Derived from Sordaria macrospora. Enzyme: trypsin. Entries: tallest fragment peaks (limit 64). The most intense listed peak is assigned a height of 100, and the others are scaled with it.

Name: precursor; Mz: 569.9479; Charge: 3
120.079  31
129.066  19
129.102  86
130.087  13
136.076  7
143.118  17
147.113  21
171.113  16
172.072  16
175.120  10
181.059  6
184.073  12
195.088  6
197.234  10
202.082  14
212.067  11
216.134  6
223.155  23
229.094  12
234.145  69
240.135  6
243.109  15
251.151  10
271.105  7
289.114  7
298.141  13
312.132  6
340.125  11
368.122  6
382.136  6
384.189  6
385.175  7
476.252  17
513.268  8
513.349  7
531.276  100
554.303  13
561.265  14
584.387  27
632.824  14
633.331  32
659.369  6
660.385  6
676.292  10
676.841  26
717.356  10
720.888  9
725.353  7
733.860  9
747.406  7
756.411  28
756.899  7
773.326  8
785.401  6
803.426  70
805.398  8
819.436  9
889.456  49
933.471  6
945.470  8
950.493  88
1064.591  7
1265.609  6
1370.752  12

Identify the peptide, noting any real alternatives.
{"AGNNSGGSIFGSKPAESK": "99%"}

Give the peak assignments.
imm(F) 120.079
b2 129.066
y1-H2O 129.102
y1-NH3 130.087
y1 147.113
int(GN) 172.072
int(NS-H2O) 184.073
int(NS) 202.082
y2-H2O 216.134
int(NN) 229.094
y2 234.145
b3 243.109
int(SGGS) 289.114
int(PAE) 298.141
b4-NH3 340.125
int(PAES) 385.175
y5-H2O 513.268
y5 531.276
y13++ 632.824
y6 659.369
y8 803.426
y9-NH3 933.471
y9 950.493

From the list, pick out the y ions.
y1, y2, y5, y6, y8, y9 and y13.

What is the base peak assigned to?
Identity of m/z 531.276: y5 - the last 5 residues (PAESK), charge 1+.

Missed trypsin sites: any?
No.

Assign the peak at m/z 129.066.
m/z 129.066 = b2; the first 2 residues (AG), charge 1+.